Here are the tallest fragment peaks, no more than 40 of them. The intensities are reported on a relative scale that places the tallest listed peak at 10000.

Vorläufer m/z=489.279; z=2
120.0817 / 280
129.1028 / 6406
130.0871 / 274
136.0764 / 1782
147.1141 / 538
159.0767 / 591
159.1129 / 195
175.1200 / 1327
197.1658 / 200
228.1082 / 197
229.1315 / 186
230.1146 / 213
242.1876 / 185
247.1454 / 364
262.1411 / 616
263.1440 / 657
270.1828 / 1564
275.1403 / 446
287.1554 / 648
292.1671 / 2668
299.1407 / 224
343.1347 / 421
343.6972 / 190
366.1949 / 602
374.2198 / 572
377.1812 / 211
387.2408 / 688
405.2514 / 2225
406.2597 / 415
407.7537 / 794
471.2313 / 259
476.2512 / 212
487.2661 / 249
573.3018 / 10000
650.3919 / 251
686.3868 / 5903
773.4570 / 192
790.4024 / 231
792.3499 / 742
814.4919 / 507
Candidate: YKLPVSDR, confident
Modifications: none
Molecular formula: C44H72N12O13
Theoretical neutral mass: 976.5342 Da
Matched intensity: 60%
Neutral mass: 976.543 Da
Peak annotations:
ion	m/z
Y immonium	136.0764
y1	175.1200
y4-NH3++	230.1146
int KL	242.1876
b2-NH3	275.1403
y5++	287.1554
b2	292.1671
y6++	343.6972
y3	377.1812
b3-H2O	387.2408
b3	405.2514
y4	476.2512
y5	573.3018
y6	686.3868

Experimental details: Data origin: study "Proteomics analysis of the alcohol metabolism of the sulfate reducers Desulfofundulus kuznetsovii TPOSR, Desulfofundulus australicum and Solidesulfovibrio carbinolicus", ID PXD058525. Sample details: material: cells; genotype: wild type; treatment: electron donor: methanol; dose: 20 mM; medium: sulfate basal medium with cobalt and vitamin B12; time: mid-exponential phase. Digested with trypsin. MS2 spectra: HCD, acquired on Orbitrap Exploris 480.